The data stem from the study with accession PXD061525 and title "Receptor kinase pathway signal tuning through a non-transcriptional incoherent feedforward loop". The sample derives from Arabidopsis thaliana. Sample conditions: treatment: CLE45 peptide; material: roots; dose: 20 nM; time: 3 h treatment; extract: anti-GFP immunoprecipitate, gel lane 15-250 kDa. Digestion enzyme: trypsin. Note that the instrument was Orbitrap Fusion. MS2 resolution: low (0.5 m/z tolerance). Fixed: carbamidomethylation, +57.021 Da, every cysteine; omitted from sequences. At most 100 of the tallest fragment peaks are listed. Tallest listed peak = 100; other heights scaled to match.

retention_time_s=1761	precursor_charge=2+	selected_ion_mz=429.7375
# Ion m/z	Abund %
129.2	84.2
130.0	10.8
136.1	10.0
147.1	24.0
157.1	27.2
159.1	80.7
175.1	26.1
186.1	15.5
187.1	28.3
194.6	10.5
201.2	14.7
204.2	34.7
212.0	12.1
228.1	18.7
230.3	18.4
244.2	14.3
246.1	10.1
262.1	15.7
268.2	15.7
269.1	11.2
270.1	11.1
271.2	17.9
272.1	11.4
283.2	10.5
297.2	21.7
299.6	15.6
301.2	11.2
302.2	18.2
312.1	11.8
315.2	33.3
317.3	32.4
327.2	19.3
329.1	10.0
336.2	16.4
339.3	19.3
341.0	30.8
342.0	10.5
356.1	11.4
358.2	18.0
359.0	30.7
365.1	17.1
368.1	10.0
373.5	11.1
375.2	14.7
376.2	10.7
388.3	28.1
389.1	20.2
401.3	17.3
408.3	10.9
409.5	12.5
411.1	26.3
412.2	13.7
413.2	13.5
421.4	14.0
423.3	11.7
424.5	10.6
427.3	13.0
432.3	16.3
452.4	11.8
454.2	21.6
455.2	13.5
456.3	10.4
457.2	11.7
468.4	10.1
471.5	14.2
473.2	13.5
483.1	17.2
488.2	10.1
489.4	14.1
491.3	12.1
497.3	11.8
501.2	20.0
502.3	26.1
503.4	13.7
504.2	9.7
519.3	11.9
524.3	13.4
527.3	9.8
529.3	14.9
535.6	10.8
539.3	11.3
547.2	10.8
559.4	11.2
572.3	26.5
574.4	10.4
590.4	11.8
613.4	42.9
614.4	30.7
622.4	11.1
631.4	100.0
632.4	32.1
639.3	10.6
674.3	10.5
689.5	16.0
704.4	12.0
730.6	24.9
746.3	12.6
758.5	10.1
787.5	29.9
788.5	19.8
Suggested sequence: AGVENALGK (prob. 99%)
Formula: C36H63N11O13
Calculated mass: 857.4607 Da
Matched intensity: 26%
Backbone bonds with an ion: 7 of 8
Neutral mass: 857.460 Da
Fragment annotation: 631.4 [y6], 129.2 [b2 or y1-18], 204.2 [y2], 317.3 [y3], 632.4 [y6 M+1], 787.5 [y8], 388.3 [y4], 502.3 [y5], 147.1 [y1], 454.2 [b5-17], 788.5 [y8 M+1], 228.1 [b3], 186.1 [y2-18], 524.3 [b6-18]